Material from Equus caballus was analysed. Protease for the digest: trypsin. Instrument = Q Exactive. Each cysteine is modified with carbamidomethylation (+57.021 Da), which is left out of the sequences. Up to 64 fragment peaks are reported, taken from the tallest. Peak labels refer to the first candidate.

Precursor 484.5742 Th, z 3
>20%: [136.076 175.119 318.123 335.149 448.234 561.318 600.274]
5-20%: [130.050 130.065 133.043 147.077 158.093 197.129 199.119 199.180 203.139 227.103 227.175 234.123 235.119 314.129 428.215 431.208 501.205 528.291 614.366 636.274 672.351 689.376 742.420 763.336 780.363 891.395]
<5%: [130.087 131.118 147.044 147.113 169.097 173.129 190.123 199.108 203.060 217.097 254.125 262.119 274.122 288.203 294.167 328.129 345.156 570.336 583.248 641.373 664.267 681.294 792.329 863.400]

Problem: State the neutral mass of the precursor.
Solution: Neutral mass = 3 × (m/z − 1.00728) = 1450.701 Da.

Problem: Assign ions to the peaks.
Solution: 175.12 (y1); 335.15 (y2); 448.23 (y3); 561.32 (y4); 689.38 (y5); 600.27 (b5); 763.34 (b6); 891.40 (b7); 158.09 (y1-NH3); 318.12 (y2-NH3); 431.21 (y3-NH3); 672.35 (y5-NH3); 234.12 (b4-H2O++); 583.25 (b5-NH3); 863.40 (a7); 199.18 (internal LL-CO); 227.18 (internal LL); 274.12 (internal LC); 501.21 (internal NRDD); 133.04 (C(cam) immonium); 136.08 (Y immonium)

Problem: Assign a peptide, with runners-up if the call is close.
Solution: VNRDDYQLLCR, probability 99%

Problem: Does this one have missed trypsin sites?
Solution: After R3; 1 in total.

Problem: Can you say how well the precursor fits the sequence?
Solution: The theoretical m/z is 484.5735, which gives an error of +1.4 ppm.

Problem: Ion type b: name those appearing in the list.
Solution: b5, b6 and b7.